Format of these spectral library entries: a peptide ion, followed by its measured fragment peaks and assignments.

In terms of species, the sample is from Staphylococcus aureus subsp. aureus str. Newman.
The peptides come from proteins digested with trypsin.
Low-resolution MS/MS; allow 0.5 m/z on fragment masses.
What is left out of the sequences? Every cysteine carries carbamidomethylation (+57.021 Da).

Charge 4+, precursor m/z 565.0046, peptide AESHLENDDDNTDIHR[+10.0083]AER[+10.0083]
185.06(5) "y1";234.21(8);252.13(35);365.31(7);377.75(6);
391.28(6) "b7^2";401.11(15) "y6^2";416.30(9) "y10^3";448.72(12) "b8^2 or y11-H2O^3";458.68(12) "y7^2";
467.35(62);473.35(9);492.84(12) "y12^3";506.29(13) "b9^2";509.36(24) "y8^2";
543.28(22);547.25(41);548.25(22);551.90(38);556.29(100);
611.61(4);614.76(5) "y10-H2O^2";615.49(10);623.88(49) "y10^2";667.39(7) "b6";
672.75(12) "y11-H2O^2 or y11-NH3^2";674.87(9);680.56(33);681.54(35) "y11^2";686.58(60) "y17^3";
723.72(5);729.59(10) "y18^3";738.73(11) "y12^2";762.09(5);781.41(5) "b7";
787.09(7) "y13-H2O^2";795.77(5) "y13^2";860.64(4) "y14^2";866.46(4);926.51(4)
ID confidence: almost certain

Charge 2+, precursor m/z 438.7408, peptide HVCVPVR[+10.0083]
164.10(6);177.18(3);185.17(3) "y1";205.14(2);209.12(21) "a2";
237.14(30) "b2";243.13(1);288.20(3);328.00(13);336.83(5);
361.88(8);370.26(10) "y6^2";388.44(9);416.33(10);420.51(8);
421.40(13);429.63(20) "prec-H2O^2";432.33(16);480.37(8) "y4";496.37(5) "b4";
515.03(2);527.61(2);536.36(4);537.30(3);538.32(2);
544.46(13);590.16(2);591.55(2);599.63(2);633.29(3);
639.62(9);640.46(100) "y5";641.37(5) "y5 iso1";655.56(2);672.49(6);
692.46(5) "b6";738.68(2);739.54(27) "y6";740.57(2) "y6 iso1";776.54(1)
ID confidence: almost certain

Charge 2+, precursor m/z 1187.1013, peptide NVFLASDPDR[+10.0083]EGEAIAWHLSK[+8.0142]
508.29(10);545.32(12) "b5";678.37(12) "y5";712.74(10);747.30(17);
749.59(16) "y6";756.26(14);814.12(70) "y14^2";848.43(11) "b16^2";923.64(10);
933.75(11) "y8";941.76(17) "b17^2 or y17-H2O^2";987.45(14);996.34(31);1007.38(11) "y18^2";
1010.26(100) "b18^2";1067.00(74);1071.52(10);1101.43(38);1102.22(12);
1110.48(53) "b20^2";1119.41(43);1120.71(16);1151.66(11);1169.60(50);
1170.59(18);1254.79(12) "b11";1414.86(40) "y12";1415.97(18) "y12 iso1";1440.89(12) "b13";
1609.07(13);1624.91(38) "b15";1625.86(20) "b15 iso1";1626.98(89) "y14";1628.07(59) "y14 iso1";
1695.93(37) "b16";1697.02(26) "b16 iso1";1830.01(10);1881.99(47) "b17";1883.01(53) "b17 iso1"
ID confidence: almost certain

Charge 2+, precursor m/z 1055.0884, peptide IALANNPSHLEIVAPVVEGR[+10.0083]
665.45(11);666.43(85) "y6";736.49(11);737.47(88) "y7";738.53(9) "y7 iso1";
757.12(18) "y14^2";814.03(8) "y15^2";836.56(51) "y8";837.58(9) "y8 iso1";870.97(9) "y16^2";
906.62(27) "y17^2";918.56(24) "b9";949.62(45) "y9";954.54(13);963.03(24) "y18^2 or b19^2";
1003.86(17);1031.62(37) "b10";1032.69(13) "b10 iso1";1036.82(16);1037.77(25);
1078.64(73) "y10";1079.73(13) "y10 iso1";1160.70(36) "b11";1191.75(51) "y11";1192.73(13) "y11 iso1";
1273.77(38) "b12";1274.82(9) "b12 iso1";1328.74(31) "y12";1329.79(10) "y12 iso1";1355.84(13) "b13-NH3";
1372.82(59) "b13";1373.77(19) "b13 iso1";1415.78(17) "y13";1426.88(9) "b14-NH3";1427.88(10) "b14-NH3 iso1";
1443.89(73) "b14";1444.96(18) "b14 iso1";1512.93(100) "y14";1513.90(28) "y14 iso1";1627.01(18) "y15"
ID confidence: almost certain